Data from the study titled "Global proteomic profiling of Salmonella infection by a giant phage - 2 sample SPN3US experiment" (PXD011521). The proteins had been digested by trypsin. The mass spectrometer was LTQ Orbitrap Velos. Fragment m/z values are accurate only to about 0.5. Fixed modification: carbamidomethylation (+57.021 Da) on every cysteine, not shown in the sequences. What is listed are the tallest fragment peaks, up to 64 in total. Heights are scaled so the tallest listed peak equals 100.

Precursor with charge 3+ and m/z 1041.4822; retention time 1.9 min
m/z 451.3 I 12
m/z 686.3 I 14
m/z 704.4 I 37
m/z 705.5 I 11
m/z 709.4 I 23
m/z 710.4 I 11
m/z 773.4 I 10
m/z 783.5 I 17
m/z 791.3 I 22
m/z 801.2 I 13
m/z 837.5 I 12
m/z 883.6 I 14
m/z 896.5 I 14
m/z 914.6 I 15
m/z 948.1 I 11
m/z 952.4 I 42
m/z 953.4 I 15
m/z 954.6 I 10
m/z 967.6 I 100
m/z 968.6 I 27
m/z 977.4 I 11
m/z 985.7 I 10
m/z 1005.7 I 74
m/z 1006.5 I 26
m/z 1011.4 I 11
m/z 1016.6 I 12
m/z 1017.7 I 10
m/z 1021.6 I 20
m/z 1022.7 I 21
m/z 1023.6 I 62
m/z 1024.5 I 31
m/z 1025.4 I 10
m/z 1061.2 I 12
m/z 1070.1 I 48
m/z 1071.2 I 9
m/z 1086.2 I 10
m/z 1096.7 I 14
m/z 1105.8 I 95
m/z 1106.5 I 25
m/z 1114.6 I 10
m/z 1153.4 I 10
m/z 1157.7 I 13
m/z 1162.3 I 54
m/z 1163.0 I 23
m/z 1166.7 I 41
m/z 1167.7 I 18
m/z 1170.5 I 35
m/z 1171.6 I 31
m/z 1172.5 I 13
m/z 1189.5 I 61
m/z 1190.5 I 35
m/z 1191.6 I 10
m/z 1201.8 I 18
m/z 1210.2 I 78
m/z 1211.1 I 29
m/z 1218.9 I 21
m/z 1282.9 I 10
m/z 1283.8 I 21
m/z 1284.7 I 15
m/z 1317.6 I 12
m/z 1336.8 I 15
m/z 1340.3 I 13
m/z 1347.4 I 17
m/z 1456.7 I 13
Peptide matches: {"GGDITLFSPSDVPGLYDAFFADQEEFER": 0.90}
Modified residues: none
Backbone bonds with an ion: 13 of 27
Precursor neutral mass: 3121.425 Da
Order not shown by the fragments: G1-T5, P9-V12, P13-L15, Y16-A18, F26-R28
Matched peaks:
* 451.3 = y3
* 686.3 = b7-18
* 704.4 = b7
* 705.5 = b7 isotope
* 709.4 = y5
* 710.4 = y5 isotope
* 773.4 = b8-18
* 791.3 = b8
* 837.5 = y6
* 952.4 = y7
* 953.4 = y7 isotope
* 967.6 = y16^2
* 1023.6 = y8
* 1024.5 = y8 isotope
* 1086.2 = b21^2
* 1153.4 = y9-17
* 1166.7 = y20^2
* 1170.5 = y9
* 1171.6 = y9 isotope
* 1189.5 = b12
* 1190.5 = b12 isotope
* 1210.2 = y21^2
* 1283.8 = y22^2
* 1317.6 = y10
* 1336.8 = b25^2
* 1340.3 = y23^2
* 1456.7 = b15